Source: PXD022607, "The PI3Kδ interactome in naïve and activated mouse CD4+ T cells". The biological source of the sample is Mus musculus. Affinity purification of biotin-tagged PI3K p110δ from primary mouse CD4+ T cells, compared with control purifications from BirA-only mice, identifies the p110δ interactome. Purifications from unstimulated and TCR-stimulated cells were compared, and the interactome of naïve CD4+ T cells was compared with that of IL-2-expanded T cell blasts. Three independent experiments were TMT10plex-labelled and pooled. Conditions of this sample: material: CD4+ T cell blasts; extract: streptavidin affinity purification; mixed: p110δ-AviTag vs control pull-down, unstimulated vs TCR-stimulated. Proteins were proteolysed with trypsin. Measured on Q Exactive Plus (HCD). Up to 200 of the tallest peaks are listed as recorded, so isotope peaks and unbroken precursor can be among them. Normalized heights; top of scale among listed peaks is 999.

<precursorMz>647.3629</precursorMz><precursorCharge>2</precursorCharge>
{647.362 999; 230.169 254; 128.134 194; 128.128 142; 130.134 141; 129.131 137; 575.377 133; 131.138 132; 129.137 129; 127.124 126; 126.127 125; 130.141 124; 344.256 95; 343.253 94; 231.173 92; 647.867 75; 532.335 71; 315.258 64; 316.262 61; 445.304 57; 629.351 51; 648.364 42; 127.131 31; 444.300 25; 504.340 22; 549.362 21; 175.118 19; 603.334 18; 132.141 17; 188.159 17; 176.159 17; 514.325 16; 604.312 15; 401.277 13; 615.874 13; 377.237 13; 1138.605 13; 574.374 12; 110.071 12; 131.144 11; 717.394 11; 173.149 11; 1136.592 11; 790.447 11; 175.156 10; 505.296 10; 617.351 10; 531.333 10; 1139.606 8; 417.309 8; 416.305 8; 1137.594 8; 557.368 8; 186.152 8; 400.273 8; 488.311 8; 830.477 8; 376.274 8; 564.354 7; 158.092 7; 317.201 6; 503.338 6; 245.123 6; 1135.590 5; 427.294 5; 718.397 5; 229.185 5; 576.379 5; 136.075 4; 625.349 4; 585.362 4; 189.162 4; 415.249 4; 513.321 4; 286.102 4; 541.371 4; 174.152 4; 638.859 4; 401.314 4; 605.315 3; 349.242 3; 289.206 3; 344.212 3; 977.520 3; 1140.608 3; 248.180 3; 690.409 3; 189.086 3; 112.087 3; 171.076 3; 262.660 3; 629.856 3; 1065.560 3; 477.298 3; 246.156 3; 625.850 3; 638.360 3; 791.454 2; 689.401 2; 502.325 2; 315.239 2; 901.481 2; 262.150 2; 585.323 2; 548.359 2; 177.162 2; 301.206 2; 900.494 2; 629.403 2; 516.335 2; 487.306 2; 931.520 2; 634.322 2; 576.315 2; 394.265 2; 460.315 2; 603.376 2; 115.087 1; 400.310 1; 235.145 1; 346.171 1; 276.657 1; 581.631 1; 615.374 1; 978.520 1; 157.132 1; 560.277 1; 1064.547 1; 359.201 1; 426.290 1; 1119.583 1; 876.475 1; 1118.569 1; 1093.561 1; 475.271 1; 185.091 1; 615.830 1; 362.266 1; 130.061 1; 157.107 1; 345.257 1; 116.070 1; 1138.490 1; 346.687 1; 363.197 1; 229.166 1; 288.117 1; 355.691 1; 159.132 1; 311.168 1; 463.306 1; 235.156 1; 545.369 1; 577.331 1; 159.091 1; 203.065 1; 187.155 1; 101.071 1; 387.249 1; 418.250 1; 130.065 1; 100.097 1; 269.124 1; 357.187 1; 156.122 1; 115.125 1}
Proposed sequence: (tmt)-STGELLTTSR
Probability: 90%
Other contenders: none
Modifications: a TMT 6/10/11-plex tag on the N-terminus | Intensity explained: 71% | Bonds covered: 9 of 9 | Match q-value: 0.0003 | Precursor neutral mass: 1292.711 Da | Residues whose order the peaks leave open: none
Labelled peaks: y1 at 175.118, y2 at 262.150, y3 at 363.197, y5 at 577.331, y6 at 690.409, y8 at 876.475, y9 at 977.520, b1 at 317.201, b2 at 418.250, b3 at 475.271, b4 at 604.312, b5 at 717.394, b6 at 830.477, b7 at 931.520, y1-H2O at 157.107, y1-NH3 at 158.092, y2-NH3 at 245.123, y3-NH3 at 346.171, a1 at 289.206, a4 at 576.315, a5 at 689.401, prec-H2O++ at 638.360, prec++ at 647.362, imm R-NH3 at 112.087, whole tag at 230.169, reporter at 126.127, reporter at 127.124, reporter at 127.131, reporter at 128.128, reporter at 128.134, reporter at 129.131, reporter at 129.137, reporter at 130.134, reporter at 130.141, reporter at 131.138, reporter at 131.144, reporter 13C at 132.141, whole tag 13C at 231.173, b4 13C at 605.315, prec-H2O++ 13C at 638.859, prec++ 13C at 647.867, prec++ 13C2 at 648.364, b5 13C at 718.397, y9 13C at 978.520